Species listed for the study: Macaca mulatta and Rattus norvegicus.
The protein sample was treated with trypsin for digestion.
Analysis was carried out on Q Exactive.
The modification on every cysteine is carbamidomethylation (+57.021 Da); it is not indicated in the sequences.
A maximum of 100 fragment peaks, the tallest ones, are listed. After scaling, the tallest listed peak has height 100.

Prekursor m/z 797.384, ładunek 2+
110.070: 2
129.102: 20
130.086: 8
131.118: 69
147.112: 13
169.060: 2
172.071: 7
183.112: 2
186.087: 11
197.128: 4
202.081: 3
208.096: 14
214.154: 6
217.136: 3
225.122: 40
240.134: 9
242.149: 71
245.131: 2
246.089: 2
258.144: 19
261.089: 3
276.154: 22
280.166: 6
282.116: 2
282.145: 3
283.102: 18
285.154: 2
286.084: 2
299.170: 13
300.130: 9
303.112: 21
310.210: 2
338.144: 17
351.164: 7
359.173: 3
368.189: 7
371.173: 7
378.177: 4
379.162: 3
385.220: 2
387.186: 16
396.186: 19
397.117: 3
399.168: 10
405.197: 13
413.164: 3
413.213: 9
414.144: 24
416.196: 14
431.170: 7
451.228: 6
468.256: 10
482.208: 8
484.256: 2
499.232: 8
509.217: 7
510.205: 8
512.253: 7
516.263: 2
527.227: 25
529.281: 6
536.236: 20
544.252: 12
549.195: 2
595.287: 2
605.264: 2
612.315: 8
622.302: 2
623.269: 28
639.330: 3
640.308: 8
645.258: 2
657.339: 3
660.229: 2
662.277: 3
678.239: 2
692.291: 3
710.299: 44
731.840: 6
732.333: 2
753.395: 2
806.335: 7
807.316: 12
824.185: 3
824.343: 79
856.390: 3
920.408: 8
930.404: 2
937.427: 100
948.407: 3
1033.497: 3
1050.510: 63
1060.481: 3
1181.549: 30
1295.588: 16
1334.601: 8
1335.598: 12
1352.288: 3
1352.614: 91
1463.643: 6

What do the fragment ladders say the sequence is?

In neutral form, the 2+ precursor at m/z 797.384 has a mass of 1592.753 Da.

Here is the y series, read from the C-terminus and starting from water plus a proton (19.018):
y1 147.112: +128.094 = K
y2 276.154: +129.042 = E
y3 405.197: +129.043 = E
y4 536.236: +131.039 = M
y5 623.269: +87.033 = S
y6 710.299: +87.030 = S
y7 824.343: +114.044 = N
y8 937.427: +113.084 = L/I
y9 1050.510: +113.083 = L/I
y10 1181.549: +131.039 = M
y11 1295.588: +114.039 = N
y12 1352.614: +57.026 = G
What remains between the final y ion and the whole peptide (MH+)? 241.15 = a gap, perhaps L/I + Q

b-ion series, N-terminus onward, starting at 1.007 (a proton):
b2 242.149: +241.142 = a gap, perhaps L/I + Q
b3 299.170: +57.021 = G
b4 413.213: +114.043 = N
b5 544.252: +131.039 = M
b6 657.339: +113.087 = L/I

Together the steps give [241.142 Da]GNMLLNSSMEEK, with each open stretch written as its mass. L stands for leucine or isoleucine, which have the same mass.

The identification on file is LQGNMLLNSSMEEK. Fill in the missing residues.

241.142 = LQ (calculated 241.143)
Its calculated mass is 1592.754 Da, and the precursor gives 1592.753.

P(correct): 0.99
Interpreted peaks: 147.112 -> y1+ +K, 276.154 -> y2+ +E, 405.197 -> y3+ +E, 536.236 -> y4+ +M, 623.269 -> y5+ +S, 710.299 -> y6+ +S, 824.343 -> y7+ +N, 937.427 -> y8+ +L, 1050.510 -> y9+ +L, 1181.549 -> y10+ +M, 1295.588 -> y11+ +N, 1352.614 -> y12+ +G, 242.149 -> b2+ +LQ, 299.170 -> b3+ +G, 413.213 -> b4+ +N, 544.252 -> b5+ +M, 657.339 -> b6+ +L, 129.102 -> y1-H2O+, 130.086 -> y1-NH3+, 258.144 -> y2-H2O+, 387.186 -> y3-H2O+, 605.264 -> y5-H2O+, 692.291 -> y6-H2O+, 806.335 -> y7-H2O+, 807.316 -> y7-NH3+, 920.408 -> y8-NH3+, 1334.601 -> y12-H2O+, 1335.598 -> y12-NH3+, 1463.643 -> y13-NH3+, 731.840 -> y13-H2O++, 732.333 -> y13-NH3++, 225.122 -> b2-NH3+, 282.145 -> b3-NH3+, 396.186 -> b4-NH3+, 527.227 -> b5-NH3+, 639.330 -> b6-H2O+, 640.308 -> b6-NH3+, 753.395 -> b7-NH3+, 214.154 -> a2+, 385.220 -> a4+, 172.071 -> internal-GN, 186.087 -> internal-QG, 202.081 -> internal-NS, 217.136 -> internal-ML-CO, 245.131 -> internal-ML, 246.089 -> internal-NM, 261.089 -> internal-ME, 300.130 -> internal-QGN, 303.112 -> internal-GNM, 359.173 -> internal-NML, 416.196 -> internal-GNML, 431.170 -> internal-QGNM